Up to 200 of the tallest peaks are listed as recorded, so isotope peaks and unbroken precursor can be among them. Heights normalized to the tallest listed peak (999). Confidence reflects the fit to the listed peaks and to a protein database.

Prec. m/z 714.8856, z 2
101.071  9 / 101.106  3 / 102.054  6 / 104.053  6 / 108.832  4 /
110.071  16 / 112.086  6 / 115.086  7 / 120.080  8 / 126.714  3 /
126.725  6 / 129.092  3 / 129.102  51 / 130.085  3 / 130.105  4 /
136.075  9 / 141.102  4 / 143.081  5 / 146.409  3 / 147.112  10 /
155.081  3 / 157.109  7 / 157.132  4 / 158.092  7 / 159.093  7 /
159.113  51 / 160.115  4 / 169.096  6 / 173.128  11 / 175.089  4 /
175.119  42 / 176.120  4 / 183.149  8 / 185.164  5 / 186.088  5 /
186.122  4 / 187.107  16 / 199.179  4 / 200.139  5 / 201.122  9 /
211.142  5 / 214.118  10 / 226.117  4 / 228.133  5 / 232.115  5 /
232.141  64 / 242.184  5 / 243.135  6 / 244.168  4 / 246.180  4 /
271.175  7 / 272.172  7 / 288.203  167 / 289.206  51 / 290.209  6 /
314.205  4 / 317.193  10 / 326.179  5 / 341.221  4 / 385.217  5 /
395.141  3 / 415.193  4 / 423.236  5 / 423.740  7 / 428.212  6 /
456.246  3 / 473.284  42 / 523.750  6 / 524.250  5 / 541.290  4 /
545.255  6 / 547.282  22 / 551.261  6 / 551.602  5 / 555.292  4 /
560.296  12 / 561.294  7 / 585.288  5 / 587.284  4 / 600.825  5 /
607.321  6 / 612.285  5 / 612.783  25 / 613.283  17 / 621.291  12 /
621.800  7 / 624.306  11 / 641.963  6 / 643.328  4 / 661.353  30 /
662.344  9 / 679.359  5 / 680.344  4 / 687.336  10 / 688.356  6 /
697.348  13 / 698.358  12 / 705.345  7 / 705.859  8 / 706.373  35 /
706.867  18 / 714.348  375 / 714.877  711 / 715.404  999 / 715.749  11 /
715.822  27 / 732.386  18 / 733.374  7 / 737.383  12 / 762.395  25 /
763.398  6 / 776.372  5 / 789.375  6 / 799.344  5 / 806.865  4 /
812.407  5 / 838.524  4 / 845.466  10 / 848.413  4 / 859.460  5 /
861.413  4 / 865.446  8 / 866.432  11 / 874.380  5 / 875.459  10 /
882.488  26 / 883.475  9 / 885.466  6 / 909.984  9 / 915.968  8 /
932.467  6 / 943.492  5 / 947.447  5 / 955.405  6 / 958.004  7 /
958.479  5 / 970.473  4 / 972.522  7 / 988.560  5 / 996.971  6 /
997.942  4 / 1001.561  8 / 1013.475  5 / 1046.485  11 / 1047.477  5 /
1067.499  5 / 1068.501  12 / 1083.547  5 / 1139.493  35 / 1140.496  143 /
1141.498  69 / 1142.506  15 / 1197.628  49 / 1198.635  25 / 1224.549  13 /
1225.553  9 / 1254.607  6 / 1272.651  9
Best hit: RIIPC[Propionamide]LDVTDGR 35%; or none of these 65%
Observed mass: 1427.757 Da
Annotated peaks: y2 232.14; b10 1197.63; y1 175.12; prec-NH3++ 706.37; b7 882.49; b10 13C 1198.64; y5 547.28; y9 1046.49; y11 1272.65; y1-NH3 158.09; y1-H2O 157.11; R-NH3 immonium 112.09; y9++ 523.75; y9++ 13C 524.25; y1 13C 176.12

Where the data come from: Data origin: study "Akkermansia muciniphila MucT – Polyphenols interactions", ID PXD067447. In terms of species, the sample is from Akkermansia muciniphila ATCC BAA-835. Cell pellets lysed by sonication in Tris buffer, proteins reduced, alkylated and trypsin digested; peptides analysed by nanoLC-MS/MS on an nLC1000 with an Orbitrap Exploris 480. Sample conditions: strain: MucT (ATCC BAA-835); material: cells; medium: basal medium; treatment: vehicle control; time: 12 h. Enzymatic digestion was performed using trypsin. Spectra were recorded on Orbitrap Exploris 480 using HCD fragmentation.